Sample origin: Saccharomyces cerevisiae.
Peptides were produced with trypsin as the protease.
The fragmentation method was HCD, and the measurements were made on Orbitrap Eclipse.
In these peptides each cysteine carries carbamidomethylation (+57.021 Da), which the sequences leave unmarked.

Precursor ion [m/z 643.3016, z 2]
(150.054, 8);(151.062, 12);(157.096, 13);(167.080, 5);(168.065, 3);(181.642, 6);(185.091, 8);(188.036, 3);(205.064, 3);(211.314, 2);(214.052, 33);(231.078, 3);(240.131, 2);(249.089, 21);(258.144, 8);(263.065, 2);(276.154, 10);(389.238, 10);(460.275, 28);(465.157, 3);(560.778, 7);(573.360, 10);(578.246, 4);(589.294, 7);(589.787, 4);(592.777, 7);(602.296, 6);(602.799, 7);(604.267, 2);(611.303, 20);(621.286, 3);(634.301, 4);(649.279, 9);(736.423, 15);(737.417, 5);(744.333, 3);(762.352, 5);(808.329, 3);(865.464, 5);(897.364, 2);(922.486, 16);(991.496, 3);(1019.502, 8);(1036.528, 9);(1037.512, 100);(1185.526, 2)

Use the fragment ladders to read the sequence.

At charge 2+, a precursor m/z of 643.3016 gives a neutral mass of 1284.589 Da.

y fragments, read from the C-terminus, starting with one water and one proton (19.018):
y2 276.154: +257.136 = a gap that could be A + W, or E + K, or R + T
y3 389.238: +113.084 = L/I
y4 460.275: +71.037 = A
y5 573.360: +113.085 = L/I
y6 736.423: +163.063 = Y
y7 865.464: +129.041 = E
y8 922.486: +57.022 = G
y9 1037.512: +115.026 = a mass that would fit D
Remainder from the last y ion to MH+: 248.08 = a gap that could be M(+15.99) + T

b series | from N-terminus | start H+ (1.007):
b2 249.089: +248.082 = a gap that could be M(+15.99) + T
b? 897.364: +648.275 = an unread stretch
The last b ion falls 370.22 short of MH+ minus water, which corresponds to an unread stretch

From these steps alone: [248.082 Da][115.026 Da]GEYLAL[257.136 Da]. L stands for leucine or isoleucine, which have the same mass.

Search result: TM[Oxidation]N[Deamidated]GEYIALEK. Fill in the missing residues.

248.082 Da is TM[Oxidation], whose residues add up to 248.083.
115.026 Da is N[Deamidated], whose residues add up to 115.027.
257.136 Da is EK, whose residues add up to 257.138.
The whole peptide comes to 1284.591 Da, against 1284.589 measured.

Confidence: confident
Interpreted peaks: {"b2-CH4SO": 185.091, "b2-H2O": 231.078, "b2": 249.089, "y2-H2O": 258.144, "y2": 276.154, "y3": 389.238, "y4": 460.275, "int N[Deamidated]GEY": 465.157, "y10-CH4SO++": 560.778, "y5": 573.360, "y10++": 592.777, "parent-CH4SO++": 611.303, "parent-H2O++": 634.301, "y6": 736.423, "y7": 865.464, "b8": 897.364, "y8": 922.486, "y9-H2O": 1019.502, "y9": 1037.512}